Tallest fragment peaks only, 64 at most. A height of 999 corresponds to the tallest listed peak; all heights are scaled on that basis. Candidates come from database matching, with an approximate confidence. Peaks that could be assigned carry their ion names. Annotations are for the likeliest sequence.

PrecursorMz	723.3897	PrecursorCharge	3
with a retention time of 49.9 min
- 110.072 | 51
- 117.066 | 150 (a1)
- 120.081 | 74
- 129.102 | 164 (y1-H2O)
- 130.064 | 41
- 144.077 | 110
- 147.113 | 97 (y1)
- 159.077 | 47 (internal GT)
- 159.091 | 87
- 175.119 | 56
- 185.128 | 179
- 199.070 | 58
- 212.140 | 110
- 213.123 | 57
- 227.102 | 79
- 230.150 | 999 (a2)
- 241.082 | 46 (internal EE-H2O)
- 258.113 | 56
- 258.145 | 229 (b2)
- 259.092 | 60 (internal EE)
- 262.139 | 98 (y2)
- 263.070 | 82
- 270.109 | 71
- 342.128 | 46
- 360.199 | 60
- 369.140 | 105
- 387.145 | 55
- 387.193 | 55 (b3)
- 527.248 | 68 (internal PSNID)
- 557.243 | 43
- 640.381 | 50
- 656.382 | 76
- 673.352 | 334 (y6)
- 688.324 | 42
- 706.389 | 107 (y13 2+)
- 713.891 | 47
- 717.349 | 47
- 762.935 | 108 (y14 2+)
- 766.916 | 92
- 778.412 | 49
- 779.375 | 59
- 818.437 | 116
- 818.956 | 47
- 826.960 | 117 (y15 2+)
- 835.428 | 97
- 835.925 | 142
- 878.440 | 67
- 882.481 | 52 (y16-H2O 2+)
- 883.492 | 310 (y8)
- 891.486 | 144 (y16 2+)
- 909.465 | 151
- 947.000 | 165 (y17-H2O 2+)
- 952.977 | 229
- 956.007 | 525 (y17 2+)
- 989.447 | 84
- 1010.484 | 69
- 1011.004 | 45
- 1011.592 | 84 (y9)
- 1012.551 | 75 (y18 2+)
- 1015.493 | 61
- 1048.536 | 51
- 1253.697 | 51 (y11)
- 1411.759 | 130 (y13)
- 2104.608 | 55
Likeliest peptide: [Carbamidomethyl]-SIEEQLGTEIKPIPSNIDK (0.65) / something else (0.35)

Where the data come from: Sample from Homo sapiens. Proteins were proteolysed with trypsin. Instrument used: Q Exactive. Fragmentation used: HCD.